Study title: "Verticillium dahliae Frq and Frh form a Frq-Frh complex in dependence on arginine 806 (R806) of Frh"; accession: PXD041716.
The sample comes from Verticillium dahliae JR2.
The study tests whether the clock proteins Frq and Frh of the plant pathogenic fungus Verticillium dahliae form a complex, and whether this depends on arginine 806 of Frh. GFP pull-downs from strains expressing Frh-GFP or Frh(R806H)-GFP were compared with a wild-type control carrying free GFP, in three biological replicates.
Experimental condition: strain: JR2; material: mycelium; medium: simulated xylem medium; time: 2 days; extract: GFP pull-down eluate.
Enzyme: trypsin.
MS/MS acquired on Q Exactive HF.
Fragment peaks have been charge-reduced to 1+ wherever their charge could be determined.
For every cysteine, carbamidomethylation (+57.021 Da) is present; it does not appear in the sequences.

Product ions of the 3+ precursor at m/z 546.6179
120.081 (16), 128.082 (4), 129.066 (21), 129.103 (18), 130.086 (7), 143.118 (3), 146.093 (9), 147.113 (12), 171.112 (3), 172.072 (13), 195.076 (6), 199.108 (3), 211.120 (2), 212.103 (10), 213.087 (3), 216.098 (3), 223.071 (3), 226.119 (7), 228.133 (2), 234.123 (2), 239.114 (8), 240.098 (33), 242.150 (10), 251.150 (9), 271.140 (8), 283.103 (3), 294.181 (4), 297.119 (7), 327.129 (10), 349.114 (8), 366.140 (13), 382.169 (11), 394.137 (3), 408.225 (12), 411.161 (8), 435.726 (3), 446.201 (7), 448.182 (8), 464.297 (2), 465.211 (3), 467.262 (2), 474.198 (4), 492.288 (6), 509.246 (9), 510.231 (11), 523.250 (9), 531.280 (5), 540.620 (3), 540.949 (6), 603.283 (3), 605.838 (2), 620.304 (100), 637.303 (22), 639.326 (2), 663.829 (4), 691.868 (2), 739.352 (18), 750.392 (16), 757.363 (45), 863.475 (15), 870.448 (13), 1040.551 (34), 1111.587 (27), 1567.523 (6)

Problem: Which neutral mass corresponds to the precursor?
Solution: It comes to 1636.832 Da, via (m/z − 1.00728) × 3.

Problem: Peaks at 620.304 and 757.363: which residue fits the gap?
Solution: It works out to 137.059, which fits histidine (H) (residue mass 137.059).

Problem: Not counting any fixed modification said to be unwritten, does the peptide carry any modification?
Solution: No, there is none to report.

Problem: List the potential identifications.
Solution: QQGNVAGILHPDNFK
Match confidence: confident, 99%

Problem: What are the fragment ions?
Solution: 147.113 = y1 | 294.181 = y2 | 408.225 = y3 | 523.250 = y4 | 620.304 = y5 | 757.363 = y6 | 870.448 = y7 | 435.726 = y7^2 | 1040.551 = y9 | 1111.587 = y10 | 605.838 = y11^2 | 129.103 = y1-18 | 130.086 = y1-17 | 603.283 = y5-17 | 739.352 = y6-18 | 239.114 = b2-18 | 240.098 = b2-17 | 297.119 = b3-17 | 411.161 = b4-17 | 509.246 = b5-18 | 510.231 = b5-17 | 637.303 = b7-18 | 750.392 = b8-18 | 863.475 = b9-18 | 663.829 = b13-18^2 | 540.620 = precursor-18^3 | 540.949 = precursor-17^3 | 129.066 = AG internal | 143.118 = VA-28 internal | 171.112 = VA internal | 172.072 = GN internal | 213.087 = PD internal | 228.133 = VAG internal | 242.150 = AGI internal | 251.150 = LH internal | 271.140 = GNV internal | 327.129 = PDN internal | 474.198 = PDNF internal | 120.081 = imm F

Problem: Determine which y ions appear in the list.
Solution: y1, y2, y3, y4, y5, y6, y7, y9, y10 and y11.